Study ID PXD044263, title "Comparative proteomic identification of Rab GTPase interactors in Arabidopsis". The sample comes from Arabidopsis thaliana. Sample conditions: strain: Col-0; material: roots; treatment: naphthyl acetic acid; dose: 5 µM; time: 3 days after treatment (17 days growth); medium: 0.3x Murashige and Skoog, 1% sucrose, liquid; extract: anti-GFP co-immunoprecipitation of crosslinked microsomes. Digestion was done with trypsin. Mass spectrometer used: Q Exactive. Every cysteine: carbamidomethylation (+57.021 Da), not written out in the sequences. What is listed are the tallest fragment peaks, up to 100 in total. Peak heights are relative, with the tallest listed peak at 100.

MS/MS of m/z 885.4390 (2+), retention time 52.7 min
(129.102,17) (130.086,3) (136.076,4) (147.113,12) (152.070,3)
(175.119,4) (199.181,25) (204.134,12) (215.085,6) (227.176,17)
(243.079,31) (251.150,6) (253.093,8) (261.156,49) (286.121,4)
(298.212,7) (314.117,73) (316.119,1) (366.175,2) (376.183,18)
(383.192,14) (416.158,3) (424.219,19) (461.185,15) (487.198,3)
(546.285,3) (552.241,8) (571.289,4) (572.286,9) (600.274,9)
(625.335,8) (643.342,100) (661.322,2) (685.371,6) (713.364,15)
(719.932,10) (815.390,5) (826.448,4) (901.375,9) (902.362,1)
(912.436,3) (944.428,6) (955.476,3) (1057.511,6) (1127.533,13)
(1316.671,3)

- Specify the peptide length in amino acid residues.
  Its length is 17 residues.

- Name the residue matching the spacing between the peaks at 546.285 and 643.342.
  Delta = 97.057; match: proline (P) (residue mass 97.053).

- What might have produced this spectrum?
  LIAYDHLEGDPGLDGGK
How sure: almost certain, 99%

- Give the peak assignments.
  y1 +K: 147.113
y2 +G: 204.134
y3 +G: 261.156
y4 +D: 376.183
y6 +GL: 546.285
y7 +P: 643.342
y9 +GD: 815.390
y10 +E: 944.428
y11 +L: 1057.511
b2 +LI: 227.176
b3 +A: 298.212
b6 +YDH: 713.364
b7 +L: 826.448
b10 +EGD: 1127.533
y1-H2O: 129.102
y1-NH3: 130.086
y7-H2O: 625.335
a2: 199.181
a6: 685.371
internal-HL: 251.150
internal-DH: 253.093
internal-DHL: 366.175
internal-DPGL: 383.192
internal-YDH: 416.158
internal-AYDH: 487.198
Y immonium: 136.076

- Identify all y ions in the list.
  y1, y2, y3, y4, y6, y7, y9, y10 and y11.